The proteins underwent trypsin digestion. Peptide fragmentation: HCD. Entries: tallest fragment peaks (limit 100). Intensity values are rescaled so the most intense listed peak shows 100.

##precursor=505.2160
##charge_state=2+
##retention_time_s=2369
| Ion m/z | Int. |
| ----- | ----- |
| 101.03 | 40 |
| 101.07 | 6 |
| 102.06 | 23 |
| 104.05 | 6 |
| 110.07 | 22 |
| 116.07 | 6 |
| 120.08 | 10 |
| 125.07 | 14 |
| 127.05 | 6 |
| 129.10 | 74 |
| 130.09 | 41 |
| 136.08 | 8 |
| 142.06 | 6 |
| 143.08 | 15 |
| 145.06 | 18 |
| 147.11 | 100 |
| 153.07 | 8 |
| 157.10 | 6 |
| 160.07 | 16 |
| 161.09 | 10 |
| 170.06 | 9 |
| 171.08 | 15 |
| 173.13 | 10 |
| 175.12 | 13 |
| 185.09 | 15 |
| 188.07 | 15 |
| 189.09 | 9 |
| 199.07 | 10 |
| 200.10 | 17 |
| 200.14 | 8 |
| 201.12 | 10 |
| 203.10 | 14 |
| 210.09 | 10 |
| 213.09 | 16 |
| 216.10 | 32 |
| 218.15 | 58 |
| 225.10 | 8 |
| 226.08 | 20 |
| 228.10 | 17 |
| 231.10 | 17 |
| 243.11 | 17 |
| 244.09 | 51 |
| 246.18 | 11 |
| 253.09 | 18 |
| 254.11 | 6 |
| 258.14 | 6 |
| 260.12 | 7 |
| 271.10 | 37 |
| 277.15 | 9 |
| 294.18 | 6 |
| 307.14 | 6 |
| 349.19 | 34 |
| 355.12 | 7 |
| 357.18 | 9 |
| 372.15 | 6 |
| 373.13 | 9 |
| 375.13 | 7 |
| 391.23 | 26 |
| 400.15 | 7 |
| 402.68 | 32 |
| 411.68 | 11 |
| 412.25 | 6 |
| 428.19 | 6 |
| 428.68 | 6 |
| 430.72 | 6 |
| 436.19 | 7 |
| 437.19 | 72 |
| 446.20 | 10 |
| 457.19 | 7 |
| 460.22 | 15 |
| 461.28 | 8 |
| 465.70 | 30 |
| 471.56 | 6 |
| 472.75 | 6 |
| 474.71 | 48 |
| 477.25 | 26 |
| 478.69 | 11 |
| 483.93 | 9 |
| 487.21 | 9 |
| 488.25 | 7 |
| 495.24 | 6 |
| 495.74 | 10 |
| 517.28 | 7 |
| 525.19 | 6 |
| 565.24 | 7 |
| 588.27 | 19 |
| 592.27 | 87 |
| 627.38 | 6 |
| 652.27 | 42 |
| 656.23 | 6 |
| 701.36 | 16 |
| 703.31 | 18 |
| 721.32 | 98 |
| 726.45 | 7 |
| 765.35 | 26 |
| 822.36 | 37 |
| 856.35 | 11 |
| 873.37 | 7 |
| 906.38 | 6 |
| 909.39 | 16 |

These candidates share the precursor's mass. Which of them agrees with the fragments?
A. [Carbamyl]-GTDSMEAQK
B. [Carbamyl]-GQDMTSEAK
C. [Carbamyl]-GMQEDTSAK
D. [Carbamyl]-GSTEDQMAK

The answer is [Carbamyl]-GSTEDQMAK, option D. Matched b and y ions stand at 3 for A, 4 for B, 4 for C and 11 for D.

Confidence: 0.99
Labelled peaks: y1 (147.11), y6 (721.32), y5 (592.27), y1-H2O (129.10), y2 (218.15), y1-NH3 (130.09), b1 (101.03), b3-H2O (271.10), y7 (822.36), y3 (349.19), y7-H2O++ (402.68), y4 (477.25), immonium E (102.06), y6-H2O (703.31), a2 (160.07), y8 (909.39), b2 (188.07), y4-NH3 (460.22), y7++ (411.68), y8-H2O++ (446.20), y2-NH3 (201.12), b2-H2O (170.06), internal EDQ (373.13), y2-H2O (200.14), internal EDQ-H2O (355.12), b4-H2O (400.15), internal DQM (375.13), immonium Q (101.07), immonium M (104.05)